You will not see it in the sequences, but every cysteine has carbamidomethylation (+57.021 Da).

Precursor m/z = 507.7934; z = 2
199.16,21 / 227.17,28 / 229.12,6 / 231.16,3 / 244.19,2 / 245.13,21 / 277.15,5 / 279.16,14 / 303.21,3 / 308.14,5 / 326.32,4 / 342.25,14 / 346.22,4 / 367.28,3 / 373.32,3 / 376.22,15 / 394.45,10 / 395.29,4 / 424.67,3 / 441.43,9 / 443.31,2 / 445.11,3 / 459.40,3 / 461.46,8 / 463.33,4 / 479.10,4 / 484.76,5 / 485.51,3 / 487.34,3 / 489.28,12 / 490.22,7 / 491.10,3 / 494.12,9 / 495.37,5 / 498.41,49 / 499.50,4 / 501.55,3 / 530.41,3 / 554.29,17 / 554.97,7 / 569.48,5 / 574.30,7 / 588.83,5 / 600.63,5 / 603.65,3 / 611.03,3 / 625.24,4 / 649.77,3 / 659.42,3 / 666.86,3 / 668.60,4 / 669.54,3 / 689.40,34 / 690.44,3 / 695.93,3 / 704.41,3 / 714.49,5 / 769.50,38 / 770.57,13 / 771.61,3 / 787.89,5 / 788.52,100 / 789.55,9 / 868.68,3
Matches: {"LLVDLDGAAK": "firm"}
Formula: C45H79N11O15
Calculated mass: 1013.5757 Da
Precursor error: -3.4 ppm
Explained intensity: 49%
Cleavages seen: 6 of 9
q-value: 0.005
Protein: Uncharacterized sugar epimerase YhfK (yhfK, O07609)
Residues: 86-95
Protein's organism: Bacillus subtilis
Precursor neutral mass: 1013.572 Da
Specificity: one end was not made by the enzyme
Order not fixed by the main ion series: G7-A9
Identified fragments:
a2	199.16
b2	227.17
b3	326.32
y4	346.22
b4	441.43
y5-H2O	443.31
precursor-H2O++	498.41
b5	554.29
y6	574.30
y7	689.40
y7 iso1	690.44
y8	788.52
y8 iso1	789.55
b9	868.68

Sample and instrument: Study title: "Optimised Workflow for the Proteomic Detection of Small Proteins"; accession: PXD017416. The specimen is from Bacillus subtilis subsp. subtilis str. 168. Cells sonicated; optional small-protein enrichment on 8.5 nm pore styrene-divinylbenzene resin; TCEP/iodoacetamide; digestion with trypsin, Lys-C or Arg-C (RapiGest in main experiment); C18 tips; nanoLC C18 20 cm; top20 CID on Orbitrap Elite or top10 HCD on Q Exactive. Sample conditions: strain: 168 trp+; material: cells (intracellular proteins); extract: Lys-C digest; method: LTQ Orbitrap Elite, CID. The digestion used trypsin. Fragmentation method: CID. The fragment scans are low resolution (about ±0.5 m/z).